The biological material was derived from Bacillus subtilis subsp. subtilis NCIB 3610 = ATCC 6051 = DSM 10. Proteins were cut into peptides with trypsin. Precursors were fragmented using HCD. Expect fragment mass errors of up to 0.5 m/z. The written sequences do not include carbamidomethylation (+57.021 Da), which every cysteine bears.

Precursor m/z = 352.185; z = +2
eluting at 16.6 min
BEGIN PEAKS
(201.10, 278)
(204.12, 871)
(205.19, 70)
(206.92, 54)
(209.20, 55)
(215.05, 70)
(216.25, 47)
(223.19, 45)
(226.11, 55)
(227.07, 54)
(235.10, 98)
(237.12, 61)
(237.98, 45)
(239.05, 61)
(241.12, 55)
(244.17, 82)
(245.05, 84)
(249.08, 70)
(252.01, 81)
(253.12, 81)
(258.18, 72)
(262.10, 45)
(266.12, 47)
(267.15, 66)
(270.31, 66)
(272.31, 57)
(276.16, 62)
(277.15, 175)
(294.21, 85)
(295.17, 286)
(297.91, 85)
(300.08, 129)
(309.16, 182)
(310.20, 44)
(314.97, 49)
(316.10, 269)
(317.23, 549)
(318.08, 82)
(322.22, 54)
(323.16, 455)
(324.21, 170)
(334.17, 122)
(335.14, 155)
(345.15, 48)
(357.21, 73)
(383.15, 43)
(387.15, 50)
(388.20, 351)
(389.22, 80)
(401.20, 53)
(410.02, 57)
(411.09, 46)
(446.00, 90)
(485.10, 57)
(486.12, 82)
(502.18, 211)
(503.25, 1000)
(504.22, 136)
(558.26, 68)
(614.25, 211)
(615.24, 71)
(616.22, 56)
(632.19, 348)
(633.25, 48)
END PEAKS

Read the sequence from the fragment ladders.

The precursor appears at m/z 352.185 with charge 2+; its neutral mass is 702.355 Da.

y ions in order from the C-terminus, measured from water plus a proton (19.018):
y2 204.12: +185.10 = perhaps A + N, or G + K/Q (order unknown)
y3 317.23: +113.11 = L/I
y4 388.20: +70.97 = A
y5 503.25: +115.05 = D
y6 632.19: +128.94 = E
From: last y ion; to: whole peptide (MH+); difference: 71.17 = A

Reading the b ions from the N-terminus, with a proton (1.007) as the start:
b2 201.10: +200.09 = perhaps A + E, or L/I + S, or T + V (order unknown)
b3 316.10: +115.00 = D
b4 387.15: +71.05 = A
Spacing between the final b ion and MH+ minus water: 298.20 = a gap of unknown composition

What the steps support is AEDAL[gap 185.10]; they leave the rest open. L stands for leucine or isoleucine, which have the same mass.

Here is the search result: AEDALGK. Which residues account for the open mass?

185.10 = GK (calculated 185.116)
The whole peptide comes to 702.355 Da, against 702.355 measured.

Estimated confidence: 99%
Peak identities:
y2 204.12
y3 317.23
y4 388.20
y5 503.25
y6 632.19
b2 201.10
b3 316.10
b4 387.15
y6-H2O 614.25
y4 isotope 389.22
y5 isotope 504.22
y6 isotope 633.25